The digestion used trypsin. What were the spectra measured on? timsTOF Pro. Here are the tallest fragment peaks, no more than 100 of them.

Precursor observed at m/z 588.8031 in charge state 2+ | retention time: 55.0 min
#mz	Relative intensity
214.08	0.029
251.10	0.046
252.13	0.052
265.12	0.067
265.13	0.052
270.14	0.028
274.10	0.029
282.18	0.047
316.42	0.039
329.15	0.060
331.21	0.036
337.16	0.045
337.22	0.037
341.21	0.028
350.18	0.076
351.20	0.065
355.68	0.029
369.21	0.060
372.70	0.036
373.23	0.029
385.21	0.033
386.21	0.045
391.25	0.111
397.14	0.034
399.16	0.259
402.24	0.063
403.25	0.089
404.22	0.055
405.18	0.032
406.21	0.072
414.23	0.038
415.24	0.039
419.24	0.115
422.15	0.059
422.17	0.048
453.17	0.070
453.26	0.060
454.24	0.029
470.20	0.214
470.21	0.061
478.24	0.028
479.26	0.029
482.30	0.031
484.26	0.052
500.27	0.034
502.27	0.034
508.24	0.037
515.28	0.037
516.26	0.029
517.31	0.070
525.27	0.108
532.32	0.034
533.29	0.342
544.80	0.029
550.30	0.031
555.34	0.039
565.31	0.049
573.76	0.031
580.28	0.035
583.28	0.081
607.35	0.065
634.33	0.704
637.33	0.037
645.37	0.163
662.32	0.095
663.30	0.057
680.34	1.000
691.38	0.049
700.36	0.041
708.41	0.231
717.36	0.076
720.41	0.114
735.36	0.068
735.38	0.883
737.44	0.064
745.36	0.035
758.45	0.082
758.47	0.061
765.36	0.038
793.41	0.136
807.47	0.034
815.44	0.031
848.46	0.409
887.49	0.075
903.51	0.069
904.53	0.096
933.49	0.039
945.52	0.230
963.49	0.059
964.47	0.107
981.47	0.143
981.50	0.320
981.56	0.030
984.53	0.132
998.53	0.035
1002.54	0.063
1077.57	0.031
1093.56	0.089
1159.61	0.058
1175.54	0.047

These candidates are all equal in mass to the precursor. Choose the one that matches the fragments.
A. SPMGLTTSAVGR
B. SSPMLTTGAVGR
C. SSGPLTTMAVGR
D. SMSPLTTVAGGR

C: SSGPLTTMAVGR. Matched b and y ions stand at 3 for A, 3 for B, 8 for C and 0 for D.

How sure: firm, 99%
What each peak is:
* 331.21 = y3
* 402.24 = y4
* 405.18 = int(TTMA)
* 516.26 = y5-NH3
* 525.27 = b6-H2O
* 533.29 = y5
* 634.33 = y6
* 735.38 = y7
* 848.46 = y8
* 945.52 = y9
* 984.53 = y10-H2O
* 1002.54 = y10